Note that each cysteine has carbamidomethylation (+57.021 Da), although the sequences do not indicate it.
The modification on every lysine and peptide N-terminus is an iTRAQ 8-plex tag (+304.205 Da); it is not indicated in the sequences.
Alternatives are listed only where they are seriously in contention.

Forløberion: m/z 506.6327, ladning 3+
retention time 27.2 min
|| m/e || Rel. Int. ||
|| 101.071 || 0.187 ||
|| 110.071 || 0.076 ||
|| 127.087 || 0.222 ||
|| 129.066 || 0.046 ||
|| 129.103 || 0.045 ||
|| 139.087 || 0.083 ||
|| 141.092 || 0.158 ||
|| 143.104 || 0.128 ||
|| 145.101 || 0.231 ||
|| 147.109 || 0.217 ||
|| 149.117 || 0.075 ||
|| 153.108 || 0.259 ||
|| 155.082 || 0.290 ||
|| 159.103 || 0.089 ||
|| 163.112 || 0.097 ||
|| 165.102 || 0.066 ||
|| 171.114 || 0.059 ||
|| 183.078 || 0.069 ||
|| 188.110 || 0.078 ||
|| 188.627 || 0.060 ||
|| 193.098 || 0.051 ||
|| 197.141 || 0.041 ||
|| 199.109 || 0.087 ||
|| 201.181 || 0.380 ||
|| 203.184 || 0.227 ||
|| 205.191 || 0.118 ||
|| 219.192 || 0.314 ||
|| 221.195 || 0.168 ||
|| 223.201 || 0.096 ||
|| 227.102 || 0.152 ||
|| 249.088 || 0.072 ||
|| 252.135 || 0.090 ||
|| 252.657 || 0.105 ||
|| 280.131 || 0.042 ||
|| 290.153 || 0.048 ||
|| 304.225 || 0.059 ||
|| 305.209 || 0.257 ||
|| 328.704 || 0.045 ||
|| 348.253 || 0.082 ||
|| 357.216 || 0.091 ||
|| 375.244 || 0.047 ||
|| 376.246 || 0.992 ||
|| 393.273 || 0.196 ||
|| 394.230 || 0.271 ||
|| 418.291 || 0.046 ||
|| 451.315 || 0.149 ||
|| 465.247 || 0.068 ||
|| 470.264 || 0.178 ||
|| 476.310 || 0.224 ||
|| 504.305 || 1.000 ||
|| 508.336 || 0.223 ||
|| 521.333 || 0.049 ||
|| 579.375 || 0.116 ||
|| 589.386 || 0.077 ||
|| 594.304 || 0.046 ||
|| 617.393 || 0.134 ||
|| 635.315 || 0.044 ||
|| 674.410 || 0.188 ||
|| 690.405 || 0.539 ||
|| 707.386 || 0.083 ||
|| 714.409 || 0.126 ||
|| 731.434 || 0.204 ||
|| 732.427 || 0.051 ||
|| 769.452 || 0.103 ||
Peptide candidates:
1. AQLGGPE(-18.01)AGK | 0.90
Modifications: dehydration on E7
Error: -4.0 ppm
Bond coverage: 9 of 9
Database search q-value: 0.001
Order not fixed by the main ion series: none
Peak assignments:
* 504.305 = b2+
* 376.246 = b1+
* 690.405 = y4+
* 155.082 = int(GP)
* 394.230 = y5++
* 305.209 = cleaved tag
* 476.310 = a2+
* 508.336 = y2+
* 127.087 = int(GP-CO)
* 731.434 = b5+
* 674.410 = b4+
* 101.071 = Q immonium
* 451.315 = y1+
* 617.393 = b3+
* 714.409 = b5-NH3+
* 579.375 = y3+
* 769.452 = y5-H2O+
* 348.253 = a1+
* 589.386 = a3+
* 129.066 = int(AG)

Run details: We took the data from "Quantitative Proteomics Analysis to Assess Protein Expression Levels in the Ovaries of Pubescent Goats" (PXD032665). The sample was obtained from Capra hircus. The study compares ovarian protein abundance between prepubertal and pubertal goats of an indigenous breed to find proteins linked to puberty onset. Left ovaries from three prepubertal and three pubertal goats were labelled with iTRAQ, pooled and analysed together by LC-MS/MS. The protein sample was treated with trypsin for digestion. Mass spectrometer used: Q Exactive HF.